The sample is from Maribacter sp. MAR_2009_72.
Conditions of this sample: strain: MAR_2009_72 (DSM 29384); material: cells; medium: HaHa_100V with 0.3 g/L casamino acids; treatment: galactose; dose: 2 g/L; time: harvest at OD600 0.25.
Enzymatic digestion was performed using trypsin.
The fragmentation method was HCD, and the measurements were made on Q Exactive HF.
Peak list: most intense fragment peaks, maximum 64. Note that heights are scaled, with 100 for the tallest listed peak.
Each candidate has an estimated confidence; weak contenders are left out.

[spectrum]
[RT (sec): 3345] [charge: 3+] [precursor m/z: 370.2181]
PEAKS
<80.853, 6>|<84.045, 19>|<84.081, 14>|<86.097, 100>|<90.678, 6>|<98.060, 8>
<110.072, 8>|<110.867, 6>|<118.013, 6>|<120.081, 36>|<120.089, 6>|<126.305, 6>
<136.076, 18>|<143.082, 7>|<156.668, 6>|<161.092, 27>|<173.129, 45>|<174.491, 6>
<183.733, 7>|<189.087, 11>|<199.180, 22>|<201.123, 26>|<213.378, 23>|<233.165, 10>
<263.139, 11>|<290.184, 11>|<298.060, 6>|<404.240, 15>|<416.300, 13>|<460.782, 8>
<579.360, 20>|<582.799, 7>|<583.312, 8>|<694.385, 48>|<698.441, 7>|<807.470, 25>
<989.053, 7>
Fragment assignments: 416.300 is y3 +IRK | 579.360 is y4 +Y | 290.184 is y4++ | 694.385 is y5 +D | 807.470 is y6 +L | 404.240 is y6++ | 460.782 is y7++ +L | 189.087 is b2 +TS | 161.092 is a2 | 173.129 is internal SL-CO | 201.123 is internal SL | 84.081 is imm K-NH3 | 86.097 is imm L/I | 136.076 is imm Y
First choice: TSLLDYIRK
How sure: almost certain
Could also be: none close
Mods: none | Precursor mass error: +3.3 ppm | Explained intensity: 62% | Bonds covered: 5 of 8 | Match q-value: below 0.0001 | Protein: Translation initiation factor IF-2 (infB, A0A1H4MT72) | Position in protein: 453-461 | Order taken from the database: T1-S2, I7-K9